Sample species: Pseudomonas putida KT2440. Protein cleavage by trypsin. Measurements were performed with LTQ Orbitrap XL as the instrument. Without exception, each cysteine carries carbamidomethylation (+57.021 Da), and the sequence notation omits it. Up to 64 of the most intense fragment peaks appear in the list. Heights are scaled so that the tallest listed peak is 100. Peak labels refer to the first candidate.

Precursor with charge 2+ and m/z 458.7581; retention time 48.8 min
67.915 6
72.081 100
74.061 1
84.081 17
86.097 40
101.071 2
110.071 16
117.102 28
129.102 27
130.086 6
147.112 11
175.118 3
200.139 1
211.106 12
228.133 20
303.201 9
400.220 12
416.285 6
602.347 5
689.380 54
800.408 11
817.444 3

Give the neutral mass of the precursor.
The value is 915.502 Da, the product of (m/z − 1.00728) and 2.

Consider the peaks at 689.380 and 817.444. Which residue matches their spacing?
The observed gap, 128.064, agrees with the residue mass of glutamine (Q), 128.059.

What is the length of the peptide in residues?
9 residues long.

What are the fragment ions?
- 147.112: y1 +K
- 303.201: y3 +GV
- 416.285: y4 +L
- 602.347: y6 +GE
- 689.380: y7 +S
- 817.444: y8 +Q
- 228.133: b2 +VQ
- 129.102: y1-H2O
- 130.086: y1-NH3
- 800.408: y8-NH3
- 400.220: y8-H2O^2+
- 211.106: b2-NH3
- 200.139: a2
- 72.081: immonium V
- 84.081: immonium K-NH3
- 86.097: immonium L/I
- 101.071: immonium Q

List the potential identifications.
VQSGELGVK - 99%

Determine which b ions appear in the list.
b2.

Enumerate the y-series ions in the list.
y1, y3, y4, y6, y7 and y8.